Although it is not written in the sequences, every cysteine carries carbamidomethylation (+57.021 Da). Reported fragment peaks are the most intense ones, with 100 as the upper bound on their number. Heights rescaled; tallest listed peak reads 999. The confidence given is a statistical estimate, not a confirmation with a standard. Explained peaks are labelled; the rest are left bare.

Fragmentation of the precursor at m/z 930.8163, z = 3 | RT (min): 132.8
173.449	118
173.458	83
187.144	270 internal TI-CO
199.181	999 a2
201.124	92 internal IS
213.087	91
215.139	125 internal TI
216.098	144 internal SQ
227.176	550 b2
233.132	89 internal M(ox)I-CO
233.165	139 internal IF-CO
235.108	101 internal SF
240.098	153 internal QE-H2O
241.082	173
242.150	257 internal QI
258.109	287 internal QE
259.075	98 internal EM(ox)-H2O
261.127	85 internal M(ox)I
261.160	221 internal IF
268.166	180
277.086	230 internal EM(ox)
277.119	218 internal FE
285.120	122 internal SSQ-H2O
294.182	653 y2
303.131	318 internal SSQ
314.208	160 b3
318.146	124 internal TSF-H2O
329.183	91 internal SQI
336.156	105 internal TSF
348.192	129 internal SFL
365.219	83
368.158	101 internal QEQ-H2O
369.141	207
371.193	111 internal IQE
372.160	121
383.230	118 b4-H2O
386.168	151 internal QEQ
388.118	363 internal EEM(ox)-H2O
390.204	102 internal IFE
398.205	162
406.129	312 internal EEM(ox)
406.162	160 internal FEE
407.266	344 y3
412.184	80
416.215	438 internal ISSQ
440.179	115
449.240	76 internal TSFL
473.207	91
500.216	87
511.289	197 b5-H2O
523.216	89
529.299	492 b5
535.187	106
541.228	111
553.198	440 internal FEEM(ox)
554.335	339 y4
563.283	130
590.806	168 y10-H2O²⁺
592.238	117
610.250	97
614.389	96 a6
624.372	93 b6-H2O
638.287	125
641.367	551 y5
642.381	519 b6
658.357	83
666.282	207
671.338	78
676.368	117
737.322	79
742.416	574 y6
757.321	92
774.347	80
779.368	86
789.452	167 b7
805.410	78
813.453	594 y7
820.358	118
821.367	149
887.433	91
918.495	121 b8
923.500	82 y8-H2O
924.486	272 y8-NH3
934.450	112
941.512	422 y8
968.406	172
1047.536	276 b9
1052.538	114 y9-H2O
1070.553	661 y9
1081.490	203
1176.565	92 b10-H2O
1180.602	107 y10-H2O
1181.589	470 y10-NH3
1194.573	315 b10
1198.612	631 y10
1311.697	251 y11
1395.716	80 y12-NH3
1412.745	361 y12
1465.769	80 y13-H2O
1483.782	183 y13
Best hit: LISSQIFEEM(ox)IATIQEQATSFLFK
Posterior probability: 0.99
Elemental formula: C127H200N28O40S; Calculated monoisotopic mass: 2789.4197 Da; Share of listed intensity explained: 80%; Backbone bonds with an ion: 20 of 23; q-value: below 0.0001; Protein: Protein translocase subunit SecA (secA, Q8RI93); Species: Fusobacterium nucleatum; Measured neutral mass: 2789.427 Da; Residues the ladder does not order: S4-Q5, F23-K24

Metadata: Sample species: Fusobacterium nucleatum subsp. nucleatum ATCC 23726. Recorded for this sample: strain: ATCC 23726; material: cells; genome: NZ_CP028109.1. The protein sample was treated with trypsin for digestion. Fragmentation was carried out by HCD, with Orbitrap Fusion as the instrument.